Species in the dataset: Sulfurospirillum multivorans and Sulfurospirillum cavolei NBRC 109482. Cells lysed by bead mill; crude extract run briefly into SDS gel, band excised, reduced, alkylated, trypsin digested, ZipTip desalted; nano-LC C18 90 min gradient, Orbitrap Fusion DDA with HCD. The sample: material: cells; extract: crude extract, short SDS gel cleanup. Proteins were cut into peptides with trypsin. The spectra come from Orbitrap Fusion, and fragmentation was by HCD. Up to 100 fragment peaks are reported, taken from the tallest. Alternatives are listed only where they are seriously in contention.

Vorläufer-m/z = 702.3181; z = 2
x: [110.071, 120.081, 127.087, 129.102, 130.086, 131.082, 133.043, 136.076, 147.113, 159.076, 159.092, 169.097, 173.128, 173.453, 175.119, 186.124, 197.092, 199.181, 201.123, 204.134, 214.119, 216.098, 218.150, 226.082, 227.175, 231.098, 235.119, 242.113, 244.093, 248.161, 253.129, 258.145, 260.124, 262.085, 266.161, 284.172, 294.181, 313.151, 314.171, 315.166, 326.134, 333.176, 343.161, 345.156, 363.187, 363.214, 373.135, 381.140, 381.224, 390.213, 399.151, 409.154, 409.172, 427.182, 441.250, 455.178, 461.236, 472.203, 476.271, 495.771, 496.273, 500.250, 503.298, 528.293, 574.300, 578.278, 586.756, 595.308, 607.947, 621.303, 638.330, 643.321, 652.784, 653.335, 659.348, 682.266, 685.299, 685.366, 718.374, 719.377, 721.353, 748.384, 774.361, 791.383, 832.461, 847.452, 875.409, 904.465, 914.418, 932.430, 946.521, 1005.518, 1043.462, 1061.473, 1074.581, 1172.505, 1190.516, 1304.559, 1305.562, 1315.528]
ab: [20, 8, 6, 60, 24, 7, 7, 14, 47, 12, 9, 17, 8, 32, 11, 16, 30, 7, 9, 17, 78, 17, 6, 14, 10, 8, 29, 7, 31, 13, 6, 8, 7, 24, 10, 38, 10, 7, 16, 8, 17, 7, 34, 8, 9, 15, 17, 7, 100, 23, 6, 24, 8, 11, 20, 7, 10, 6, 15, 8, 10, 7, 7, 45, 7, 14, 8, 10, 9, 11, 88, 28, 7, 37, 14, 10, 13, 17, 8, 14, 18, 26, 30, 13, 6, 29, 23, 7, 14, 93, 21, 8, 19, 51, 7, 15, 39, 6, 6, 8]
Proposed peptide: VNEEGTMDFPHK
How sure: confident, 99%
Modified residues: none | Elemental formula: C60H90N16O21S | Monoisotopic mass: 1402.6187 Da | Bonds covered: 11 of 11 | Source protein: Polysulfide reductase, subunit A (psrA, A0AA86AJK7) | Protein's organism: Sulfurospirillum multivorans | Precursor neutral mass: 1402.622 Da | Residues whose order the peaks leave open: none
Annotated peaks:
  147.11 y1
  284.17 y2
  381.22 y3
  528.29 y4
  643.32 y5
  774.36 y6
  875.41 y7
  932.43 y8
  1061.47 y9
  1190.52 y10
  1304.56 y11
  652.78 y11^2
  214.12 b2
  343.16 b3
  472.20 b4
  129.10 y1-18
  130.09 y1-17
  266.16 y2-18
  363.21 y3-18
  914.42 y8-18
  1043.46 y9-18
  1172.51 y10-18
  586.76 y10-18^2
  197.09 b2-17
  326.13 b3-17
  455.18 b4-17
  186.12 a2
  315.17 a3
  216.10 internal NE-28
  226.08 internal NE-18
  235.12 internal PH
  244.09 internal NE
  373.14 internal NEE
  110.07 immonium H
  120.08 immonium F
  1305.56 y11 M+1
Another precursor seems to contribute: TGTAQVVGISQTDK, charge 2, m/z 702.87; its peaks: b2 159.08, b3 260.12, y3 363.19, y5 578.28, y7 748.38, y8 847.45, y9 946.52, y10 1074.58